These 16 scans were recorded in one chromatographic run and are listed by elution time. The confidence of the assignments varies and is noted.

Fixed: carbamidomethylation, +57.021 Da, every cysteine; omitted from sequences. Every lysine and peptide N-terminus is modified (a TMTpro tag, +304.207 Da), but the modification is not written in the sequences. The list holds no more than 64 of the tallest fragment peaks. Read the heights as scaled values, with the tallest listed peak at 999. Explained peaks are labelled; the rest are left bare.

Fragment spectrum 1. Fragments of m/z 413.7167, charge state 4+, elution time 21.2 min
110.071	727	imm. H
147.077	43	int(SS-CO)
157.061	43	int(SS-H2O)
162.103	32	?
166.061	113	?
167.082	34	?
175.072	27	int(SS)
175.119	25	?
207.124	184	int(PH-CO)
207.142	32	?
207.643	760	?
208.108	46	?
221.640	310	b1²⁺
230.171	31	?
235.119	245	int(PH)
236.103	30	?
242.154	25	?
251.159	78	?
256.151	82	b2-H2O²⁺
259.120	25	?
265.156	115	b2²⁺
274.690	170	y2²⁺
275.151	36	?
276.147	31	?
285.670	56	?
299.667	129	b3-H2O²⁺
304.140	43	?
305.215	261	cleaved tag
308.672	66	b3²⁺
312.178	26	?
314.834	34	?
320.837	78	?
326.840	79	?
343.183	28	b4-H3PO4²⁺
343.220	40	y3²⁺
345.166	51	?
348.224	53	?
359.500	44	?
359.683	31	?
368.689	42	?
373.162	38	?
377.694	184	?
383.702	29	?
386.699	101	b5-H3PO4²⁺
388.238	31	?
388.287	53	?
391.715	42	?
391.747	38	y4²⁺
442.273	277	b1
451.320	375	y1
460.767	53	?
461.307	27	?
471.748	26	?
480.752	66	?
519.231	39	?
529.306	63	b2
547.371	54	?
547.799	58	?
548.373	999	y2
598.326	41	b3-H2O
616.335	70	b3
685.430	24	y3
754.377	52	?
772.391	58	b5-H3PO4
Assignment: HSSS(+79.97)SPHPK
Posterior probability: 45%
Other possibilities: HSSSS(+79.97)PHPK, 35%; HSS(+79.97)SSPHPK, 20%
Same sequence; the site is what is uncertain.

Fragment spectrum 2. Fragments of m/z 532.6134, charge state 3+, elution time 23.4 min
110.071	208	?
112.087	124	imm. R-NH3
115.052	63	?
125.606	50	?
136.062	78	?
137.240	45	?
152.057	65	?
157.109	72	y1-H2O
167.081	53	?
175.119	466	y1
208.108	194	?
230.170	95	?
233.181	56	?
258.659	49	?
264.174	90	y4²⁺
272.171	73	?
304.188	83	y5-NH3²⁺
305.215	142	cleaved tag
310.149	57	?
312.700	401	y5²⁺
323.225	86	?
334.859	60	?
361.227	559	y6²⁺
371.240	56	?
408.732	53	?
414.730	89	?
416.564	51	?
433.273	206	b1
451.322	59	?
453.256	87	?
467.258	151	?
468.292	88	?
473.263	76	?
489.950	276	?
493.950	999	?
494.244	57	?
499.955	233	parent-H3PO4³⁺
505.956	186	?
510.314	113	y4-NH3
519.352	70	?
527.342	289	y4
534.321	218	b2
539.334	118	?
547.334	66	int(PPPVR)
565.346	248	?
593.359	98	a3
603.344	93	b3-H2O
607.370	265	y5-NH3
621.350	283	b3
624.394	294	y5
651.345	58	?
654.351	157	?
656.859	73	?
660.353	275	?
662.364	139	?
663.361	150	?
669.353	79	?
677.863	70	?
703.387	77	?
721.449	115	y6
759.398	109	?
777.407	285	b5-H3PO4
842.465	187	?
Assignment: QTSSS(+79.97)PPPVRR
Posterior probability: 90%
Other possibilities: QTSS(+79.97)SPPPVRR, 10%
Same sequence; the site is what is uncertain.

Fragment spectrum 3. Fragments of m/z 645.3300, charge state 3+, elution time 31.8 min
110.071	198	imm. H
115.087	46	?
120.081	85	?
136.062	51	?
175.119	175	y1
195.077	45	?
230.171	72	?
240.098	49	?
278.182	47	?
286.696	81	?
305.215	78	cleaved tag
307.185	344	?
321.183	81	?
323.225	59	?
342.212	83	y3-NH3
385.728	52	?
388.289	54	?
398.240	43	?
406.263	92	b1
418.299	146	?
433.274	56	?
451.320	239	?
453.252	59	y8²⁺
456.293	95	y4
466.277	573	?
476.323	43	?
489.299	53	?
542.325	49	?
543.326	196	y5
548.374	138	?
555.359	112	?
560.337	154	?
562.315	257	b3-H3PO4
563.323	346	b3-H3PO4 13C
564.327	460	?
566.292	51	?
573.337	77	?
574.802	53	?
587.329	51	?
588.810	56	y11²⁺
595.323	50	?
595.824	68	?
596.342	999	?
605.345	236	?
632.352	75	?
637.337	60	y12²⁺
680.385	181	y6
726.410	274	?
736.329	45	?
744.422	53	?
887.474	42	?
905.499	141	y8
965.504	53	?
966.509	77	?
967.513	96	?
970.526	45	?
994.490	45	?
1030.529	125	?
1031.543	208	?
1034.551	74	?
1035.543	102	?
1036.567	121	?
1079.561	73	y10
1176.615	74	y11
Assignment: TSS(+79.97)PPSSPQHSPALR at M+1
Posterior probability: 55%
Other possibilities: TS(+79.97)SPPSSPQHSPALR at M+1, 30%; something else, 15%
Same sequence; the site is what is uncertain.

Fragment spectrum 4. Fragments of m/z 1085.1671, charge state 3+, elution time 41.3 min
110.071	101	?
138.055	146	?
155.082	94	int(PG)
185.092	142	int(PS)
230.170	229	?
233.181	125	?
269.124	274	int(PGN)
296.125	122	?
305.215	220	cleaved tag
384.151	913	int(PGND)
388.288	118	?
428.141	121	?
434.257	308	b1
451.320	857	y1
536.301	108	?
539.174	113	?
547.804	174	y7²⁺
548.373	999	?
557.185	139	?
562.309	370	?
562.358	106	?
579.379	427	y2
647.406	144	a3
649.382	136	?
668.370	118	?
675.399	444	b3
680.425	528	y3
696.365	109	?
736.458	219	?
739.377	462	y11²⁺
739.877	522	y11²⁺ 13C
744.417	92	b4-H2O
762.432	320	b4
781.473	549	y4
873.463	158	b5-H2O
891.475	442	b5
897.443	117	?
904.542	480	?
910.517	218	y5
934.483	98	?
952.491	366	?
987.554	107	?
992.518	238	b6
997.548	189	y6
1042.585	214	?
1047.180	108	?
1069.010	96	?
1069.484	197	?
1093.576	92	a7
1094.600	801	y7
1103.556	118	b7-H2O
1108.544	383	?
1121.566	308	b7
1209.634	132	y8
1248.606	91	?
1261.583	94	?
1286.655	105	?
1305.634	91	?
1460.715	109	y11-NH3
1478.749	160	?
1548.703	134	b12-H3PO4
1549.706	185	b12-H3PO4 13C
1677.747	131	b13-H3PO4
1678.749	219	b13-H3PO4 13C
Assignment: EQLSETEGS(+79.97)GEDEPGNDPSETTQK at M+1
Posterior probability: 85%
Other possibilities: something else, 15%

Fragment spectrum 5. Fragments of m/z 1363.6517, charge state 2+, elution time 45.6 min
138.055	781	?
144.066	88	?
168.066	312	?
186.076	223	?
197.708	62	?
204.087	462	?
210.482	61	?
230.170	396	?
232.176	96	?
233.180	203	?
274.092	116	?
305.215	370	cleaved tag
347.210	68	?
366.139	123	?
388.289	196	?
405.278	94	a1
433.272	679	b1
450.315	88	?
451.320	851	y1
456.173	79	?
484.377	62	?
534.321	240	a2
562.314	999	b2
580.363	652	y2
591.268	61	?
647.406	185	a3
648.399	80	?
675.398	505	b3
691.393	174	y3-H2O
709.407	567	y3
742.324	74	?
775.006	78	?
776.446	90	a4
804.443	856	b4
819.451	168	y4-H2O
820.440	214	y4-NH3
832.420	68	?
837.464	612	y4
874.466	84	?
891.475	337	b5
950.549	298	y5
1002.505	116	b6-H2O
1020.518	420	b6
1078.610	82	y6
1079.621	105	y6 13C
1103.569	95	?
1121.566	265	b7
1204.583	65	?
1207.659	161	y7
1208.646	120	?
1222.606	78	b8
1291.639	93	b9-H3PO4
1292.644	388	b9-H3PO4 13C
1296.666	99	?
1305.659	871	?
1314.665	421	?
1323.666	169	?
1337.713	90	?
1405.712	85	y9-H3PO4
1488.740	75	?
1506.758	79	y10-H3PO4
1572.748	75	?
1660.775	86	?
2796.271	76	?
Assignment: QEIESETTS(+79.97)EEQIQEEK at M+1
Posterior probability: 95%

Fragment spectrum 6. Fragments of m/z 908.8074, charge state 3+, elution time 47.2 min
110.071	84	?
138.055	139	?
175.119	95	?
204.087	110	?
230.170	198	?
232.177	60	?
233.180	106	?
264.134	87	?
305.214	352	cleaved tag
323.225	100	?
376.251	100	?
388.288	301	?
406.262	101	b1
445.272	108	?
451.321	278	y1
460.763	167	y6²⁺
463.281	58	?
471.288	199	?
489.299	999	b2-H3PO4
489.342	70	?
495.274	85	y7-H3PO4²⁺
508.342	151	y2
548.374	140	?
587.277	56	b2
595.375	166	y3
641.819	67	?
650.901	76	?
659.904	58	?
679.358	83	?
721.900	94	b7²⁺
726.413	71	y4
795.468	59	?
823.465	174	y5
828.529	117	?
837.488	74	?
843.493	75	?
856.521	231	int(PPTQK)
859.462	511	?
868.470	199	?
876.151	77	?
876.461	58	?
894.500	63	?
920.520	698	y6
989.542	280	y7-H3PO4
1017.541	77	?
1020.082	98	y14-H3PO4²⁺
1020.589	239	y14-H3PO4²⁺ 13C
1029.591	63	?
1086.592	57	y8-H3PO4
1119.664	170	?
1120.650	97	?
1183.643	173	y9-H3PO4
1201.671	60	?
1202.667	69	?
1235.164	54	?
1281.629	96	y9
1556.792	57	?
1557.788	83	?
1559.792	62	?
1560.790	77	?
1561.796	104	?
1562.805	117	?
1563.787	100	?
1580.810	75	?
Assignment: TT(+79.97)PPTQKPPS(+79.97)PPMSGK at M+1
Posterior probability: 98%

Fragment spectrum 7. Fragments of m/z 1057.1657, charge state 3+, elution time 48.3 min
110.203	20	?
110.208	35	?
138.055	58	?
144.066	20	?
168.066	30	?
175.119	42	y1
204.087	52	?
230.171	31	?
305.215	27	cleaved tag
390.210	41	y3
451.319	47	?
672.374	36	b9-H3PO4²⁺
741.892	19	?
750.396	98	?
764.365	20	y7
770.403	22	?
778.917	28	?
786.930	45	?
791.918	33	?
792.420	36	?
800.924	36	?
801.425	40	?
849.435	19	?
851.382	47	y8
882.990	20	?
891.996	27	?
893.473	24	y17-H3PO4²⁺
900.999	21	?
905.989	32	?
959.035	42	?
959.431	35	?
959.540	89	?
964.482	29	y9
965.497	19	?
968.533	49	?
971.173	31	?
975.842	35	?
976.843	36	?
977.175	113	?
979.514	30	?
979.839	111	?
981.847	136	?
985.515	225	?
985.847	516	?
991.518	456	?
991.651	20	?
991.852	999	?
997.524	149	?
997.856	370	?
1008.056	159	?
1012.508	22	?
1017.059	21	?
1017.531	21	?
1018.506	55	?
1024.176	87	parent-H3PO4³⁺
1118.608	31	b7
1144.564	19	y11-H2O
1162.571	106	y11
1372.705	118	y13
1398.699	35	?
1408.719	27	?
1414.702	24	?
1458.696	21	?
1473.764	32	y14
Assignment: LREQGTES(+79.97)RSS(+79.97)TPLPTISSSAENTR at M+1
Posterior probability: 30%
Other possibilities: LREQGTES(+79.97)RS(+79.97)STPLPTISSSAENTR at M+1, 25%; LREQGTES(+79.97)RSST(+79.97)PLPTISSSAENTR at M+1, 15%; something else, 30%
Same sequence; the site is what is uncertain.

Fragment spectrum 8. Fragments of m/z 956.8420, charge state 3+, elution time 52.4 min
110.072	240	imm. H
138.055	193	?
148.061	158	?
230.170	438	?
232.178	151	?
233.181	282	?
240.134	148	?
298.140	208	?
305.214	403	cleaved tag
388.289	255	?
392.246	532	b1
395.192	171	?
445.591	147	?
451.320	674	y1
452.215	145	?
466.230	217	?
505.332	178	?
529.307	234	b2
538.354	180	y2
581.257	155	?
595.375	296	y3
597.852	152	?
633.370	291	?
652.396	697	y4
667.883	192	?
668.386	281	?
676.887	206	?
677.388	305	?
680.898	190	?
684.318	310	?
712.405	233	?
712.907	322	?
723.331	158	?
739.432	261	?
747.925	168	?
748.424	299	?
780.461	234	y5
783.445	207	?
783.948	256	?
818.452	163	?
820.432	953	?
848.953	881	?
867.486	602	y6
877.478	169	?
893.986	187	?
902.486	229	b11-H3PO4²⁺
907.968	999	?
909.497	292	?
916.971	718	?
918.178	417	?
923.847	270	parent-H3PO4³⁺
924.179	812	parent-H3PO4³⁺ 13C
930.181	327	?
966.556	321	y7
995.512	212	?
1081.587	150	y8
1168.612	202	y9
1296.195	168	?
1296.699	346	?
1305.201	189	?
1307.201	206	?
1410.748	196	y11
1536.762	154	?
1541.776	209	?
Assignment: SHTS(+79.97)LKDELSDVSQGGSK at M+1
Posterior probability: 55%
Other possibilities: SHT(+79.97)SLKDELSDVSQGGSK at M+1, 40%
Same sequence; the site is what is uncertain.

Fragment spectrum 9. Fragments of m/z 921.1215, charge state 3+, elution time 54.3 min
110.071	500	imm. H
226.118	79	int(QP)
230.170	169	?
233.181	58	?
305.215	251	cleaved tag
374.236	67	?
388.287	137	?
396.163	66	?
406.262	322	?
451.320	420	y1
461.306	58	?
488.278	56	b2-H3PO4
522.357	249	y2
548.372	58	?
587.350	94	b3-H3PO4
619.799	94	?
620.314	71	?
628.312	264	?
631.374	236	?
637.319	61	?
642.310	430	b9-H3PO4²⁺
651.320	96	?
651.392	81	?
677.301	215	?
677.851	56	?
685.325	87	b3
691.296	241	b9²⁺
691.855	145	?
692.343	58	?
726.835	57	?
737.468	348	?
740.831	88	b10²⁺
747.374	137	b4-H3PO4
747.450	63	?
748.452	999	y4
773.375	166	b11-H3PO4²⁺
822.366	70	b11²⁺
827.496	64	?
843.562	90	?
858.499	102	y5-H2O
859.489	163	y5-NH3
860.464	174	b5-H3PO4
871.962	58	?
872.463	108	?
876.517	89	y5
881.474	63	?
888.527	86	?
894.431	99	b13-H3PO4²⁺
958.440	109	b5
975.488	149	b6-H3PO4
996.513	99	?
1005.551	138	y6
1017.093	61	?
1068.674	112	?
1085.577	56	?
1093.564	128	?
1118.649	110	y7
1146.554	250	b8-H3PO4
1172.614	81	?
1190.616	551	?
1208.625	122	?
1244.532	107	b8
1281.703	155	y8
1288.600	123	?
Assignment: S(+79.97)NVCIN(+0.98)GNHVYLEQPEAK
Posterior probability: 90%

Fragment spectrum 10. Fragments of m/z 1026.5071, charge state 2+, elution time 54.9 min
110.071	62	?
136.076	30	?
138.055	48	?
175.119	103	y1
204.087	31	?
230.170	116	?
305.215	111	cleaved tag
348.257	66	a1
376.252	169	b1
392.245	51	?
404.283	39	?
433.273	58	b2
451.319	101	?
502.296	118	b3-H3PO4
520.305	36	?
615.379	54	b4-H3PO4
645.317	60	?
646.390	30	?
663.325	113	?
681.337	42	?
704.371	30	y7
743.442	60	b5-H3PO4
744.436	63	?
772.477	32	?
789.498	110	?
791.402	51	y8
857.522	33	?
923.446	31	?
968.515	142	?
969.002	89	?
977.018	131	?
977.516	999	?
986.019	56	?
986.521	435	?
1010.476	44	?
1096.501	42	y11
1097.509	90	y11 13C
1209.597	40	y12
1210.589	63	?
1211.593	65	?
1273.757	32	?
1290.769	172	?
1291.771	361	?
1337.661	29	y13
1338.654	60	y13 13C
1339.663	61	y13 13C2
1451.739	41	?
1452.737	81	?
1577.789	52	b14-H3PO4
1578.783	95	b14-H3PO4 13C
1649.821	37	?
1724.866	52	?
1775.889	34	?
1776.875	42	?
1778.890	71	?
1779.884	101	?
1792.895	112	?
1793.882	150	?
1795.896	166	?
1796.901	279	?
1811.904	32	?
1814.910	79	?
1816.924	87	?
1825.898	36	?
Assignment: AGS(+79.97)LQLSSMSAGNSSLR at M+2
Posterior probability: 90%

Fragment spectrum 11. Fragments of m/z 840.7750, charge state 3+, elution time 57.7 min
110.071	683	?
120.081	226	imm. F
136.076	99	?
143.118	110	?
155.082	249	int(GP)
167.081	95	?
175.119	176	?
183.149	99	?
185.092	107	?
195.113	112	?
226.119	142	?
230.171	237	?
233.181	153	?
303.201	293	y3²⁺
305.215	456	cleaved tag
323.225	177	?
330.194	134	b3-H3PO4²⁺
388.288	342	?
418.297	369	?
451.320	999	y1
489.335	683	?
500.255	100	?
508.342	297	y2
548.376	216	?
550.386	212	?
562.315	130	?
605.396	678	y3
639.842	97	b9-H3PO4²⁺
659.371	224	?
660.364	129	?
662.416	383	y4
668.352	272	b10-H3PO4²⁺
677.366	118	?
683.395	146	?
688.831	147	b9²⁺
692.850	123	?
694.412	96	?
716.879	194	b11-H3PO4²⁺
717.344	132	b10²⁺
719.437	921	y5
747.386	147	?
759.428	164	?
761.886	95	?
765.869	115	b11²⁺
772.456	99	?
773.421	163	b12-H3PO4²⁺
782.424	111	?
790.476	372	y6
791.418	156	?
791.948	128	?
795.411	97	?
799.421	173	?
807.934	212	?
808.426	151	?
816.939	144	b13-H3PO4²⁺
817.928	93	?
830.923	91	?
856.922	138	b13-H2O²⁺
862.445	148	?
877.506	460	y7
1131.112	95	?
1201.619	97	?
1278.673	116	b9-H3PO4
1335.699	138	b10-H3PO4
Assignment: RES(+79.97)LTSFGNGPLSAGGPGK
Posterior probability: 90%
Other possibilities: RESLTS(+79.97)FGNGPLSAGGPGK, 5%
Same sequence; the site is what is uncertain.

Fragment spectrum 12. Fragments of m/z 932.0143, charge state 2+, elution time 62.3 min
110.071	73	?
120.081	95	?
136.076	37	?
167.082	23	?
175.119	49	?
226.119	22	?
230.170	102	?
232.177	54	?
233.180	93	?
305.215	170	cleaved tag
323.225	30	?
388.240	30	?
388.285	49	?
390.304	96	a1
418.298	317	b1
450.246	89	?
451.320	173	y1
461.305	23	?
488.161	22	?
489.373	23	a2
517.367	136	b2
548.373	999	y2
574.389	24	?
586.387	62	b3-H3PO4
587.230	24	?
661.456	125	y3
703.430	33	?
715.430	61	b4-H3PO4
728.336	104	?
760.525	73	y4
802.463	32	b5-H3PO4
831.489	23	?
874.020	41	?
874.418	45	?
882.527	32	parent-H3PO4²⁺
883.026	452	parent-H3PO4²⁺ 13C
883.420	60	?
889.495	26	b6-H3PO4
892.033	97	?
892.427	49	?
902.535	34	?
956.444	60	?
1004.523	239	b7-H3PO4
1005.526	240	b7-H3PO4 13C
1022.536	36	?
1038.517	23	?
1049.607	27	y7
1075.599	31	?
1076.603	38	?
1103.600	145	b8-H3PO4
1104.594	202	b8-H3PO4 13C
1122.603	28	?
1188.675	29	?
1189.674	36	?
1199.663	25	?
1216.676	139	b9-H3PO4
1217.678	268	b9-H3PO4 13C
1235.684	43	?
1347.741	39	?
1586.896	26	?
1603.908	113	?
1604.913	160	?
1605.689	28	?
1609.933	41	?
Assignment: LVS(+79.97)ESSDVLPK at M+1
Posterior probability: 95%

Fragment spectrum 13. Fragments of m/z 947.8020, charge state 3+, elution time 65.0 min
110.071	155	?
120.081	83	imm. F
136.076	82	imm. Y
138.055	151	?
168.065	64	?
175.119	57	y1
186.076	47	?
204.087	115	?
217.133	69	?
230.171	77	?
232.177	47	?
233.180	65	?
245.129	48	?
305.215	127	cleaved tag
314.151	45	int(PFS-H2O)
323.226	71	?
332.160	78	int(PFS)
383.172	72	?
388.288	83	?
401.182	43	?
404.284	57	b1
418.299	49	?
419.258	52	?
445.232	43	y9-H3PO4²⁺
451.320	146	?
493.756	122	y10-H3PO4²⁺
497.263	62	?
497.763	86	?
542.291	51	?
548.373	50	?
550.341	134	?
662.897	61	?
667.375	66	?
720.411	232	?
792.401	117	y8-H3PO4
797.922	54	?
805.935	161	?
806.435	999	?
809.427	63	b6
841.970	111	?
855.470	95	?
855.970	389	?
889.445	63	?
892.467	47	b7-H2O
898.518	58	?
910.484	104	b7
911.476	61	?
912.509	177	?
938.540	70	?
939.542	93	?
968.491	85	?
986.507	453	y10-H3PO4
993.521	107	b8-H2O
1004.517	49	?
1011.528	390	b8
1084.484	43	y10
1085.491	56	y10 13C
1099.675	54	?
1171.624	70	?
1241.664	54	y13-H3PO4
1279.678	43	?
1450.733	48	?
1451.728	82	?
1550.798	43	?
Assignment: VSSSSGTTPFSSAAALPPGS(+79.97)YASLGR at M+2
Posterior probability: 55%
Other possibilities: VSSSSGTTPFSSAAALPPGSYAS(+79.97)LGR at M+2, 35%
Same sequence; the site is what is uncertain.

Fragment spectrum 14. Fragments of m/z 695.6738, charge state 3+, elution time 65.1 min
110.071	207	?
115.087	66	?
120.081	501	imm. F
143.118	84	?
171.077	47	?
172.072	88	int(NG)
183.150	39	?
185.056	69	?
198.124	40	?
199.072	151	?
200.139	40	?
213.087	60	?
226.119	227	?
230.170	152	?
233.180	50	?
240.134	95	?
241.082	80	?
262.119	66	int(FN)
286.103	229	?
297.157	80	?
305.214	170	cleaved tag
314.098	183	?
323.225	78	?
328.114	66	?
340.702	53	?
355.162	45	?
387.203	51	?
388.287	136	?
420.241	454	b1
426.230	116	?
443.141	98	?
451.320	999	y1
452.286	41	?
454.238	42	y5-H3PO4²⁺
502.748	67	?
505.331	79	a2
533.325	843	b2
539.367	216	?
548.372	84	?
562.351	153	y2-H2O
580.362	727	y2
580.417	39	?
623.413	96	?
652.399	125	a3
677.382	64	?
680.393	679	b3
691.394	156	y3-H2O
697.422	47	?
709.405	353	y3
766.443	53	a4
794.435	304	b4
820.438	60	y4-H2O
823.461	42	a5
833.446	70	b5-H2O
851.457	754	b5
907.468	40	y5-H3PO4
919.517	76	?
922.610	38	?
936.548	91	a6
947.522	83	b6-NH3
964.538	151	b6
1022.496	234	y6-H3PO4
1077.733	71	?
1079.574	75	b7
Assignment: DLFNGLDS(+79.97)EEEK at M+1
Posterior probability: 99%

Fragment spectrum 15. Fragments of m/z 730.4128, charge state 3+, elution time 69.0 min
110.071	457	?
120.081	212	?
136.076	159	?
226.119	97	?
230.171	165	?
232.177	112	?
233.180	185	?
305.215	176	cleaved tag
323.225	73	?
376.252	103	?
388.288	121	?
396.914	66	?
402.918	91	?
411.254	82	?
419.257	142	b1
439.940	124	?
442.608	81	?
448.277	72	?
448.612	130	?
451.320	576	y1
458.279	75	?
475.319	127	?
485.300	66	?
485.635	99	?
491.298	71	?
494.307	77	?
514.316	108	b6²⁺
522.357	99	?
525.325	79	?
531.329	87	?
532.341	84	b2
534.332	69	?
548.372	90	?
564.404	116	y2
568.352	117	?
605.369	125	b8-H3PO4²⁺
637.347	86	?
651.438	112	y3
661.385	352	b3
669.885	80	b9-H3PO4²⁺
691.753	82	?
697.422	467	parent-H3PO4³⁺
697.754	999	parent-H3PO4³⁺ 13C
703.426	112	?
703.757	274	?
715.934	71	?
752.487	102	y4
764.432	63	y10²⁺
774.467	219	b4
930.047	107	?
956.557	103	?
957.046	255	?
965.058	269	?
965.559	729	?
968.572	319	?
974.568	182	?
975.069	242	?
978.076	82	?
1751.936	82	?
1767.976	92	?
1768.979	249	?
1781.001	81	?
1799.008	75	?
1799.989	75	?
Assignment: NLELPRLS(+79.97)ETSIK at M+1
Posterior probability: 99%

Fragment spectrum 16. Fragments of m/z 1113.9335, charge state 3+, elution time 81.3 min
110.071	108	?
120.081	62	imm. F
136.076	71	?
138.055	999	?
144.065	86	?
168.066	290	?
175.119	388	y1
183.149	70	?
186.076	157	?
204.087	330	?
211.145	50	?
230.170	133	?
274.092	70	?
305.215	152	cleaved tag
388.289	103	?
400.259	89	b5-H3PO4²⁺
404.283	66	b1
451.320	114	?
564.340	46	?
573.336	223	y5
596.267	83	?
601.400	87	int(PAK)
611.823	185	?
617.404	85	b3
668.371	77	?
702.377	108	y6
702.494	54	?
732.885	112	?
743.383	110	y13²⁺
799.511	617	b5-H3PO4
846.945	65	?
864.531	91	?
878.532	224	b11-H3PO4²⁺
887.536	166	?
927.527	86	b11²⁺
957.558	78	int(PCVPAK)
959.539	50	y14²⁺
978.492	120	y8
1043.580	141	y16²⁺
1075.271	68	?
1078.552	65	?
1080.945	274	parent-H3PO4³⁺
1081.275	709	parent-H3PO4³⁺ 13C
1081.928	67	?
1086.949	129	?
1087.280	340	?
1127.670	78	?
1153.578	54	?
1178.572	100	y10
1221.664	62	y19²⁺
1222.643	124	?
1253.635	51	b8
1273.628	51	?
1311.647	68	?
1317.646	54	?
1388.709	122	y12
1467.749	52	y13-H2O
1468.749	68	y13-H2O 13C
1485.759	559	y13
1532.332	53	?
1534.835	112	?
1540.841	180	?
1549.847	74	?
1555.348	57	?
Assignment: VGRLS(+79.97)PCVPAKPPLAEFEEGLLDR at M+1
Posterior probability: 99%

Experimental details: Organism of origin: Homo sapiens. Conditions of this sample: strain: HEC-50B; material: cells; time: 12 days culture; extract: phosphopeptides (Fe-NTA enrichment); mixed conditions: wild type and MAPK14 knockout, 2D monolayer and 3D spheroid; fraction: 2. The protease used was trypsin. The measurements used Orbitrap Exploris 480 as the mass spectrometer and HCD for fragmentation.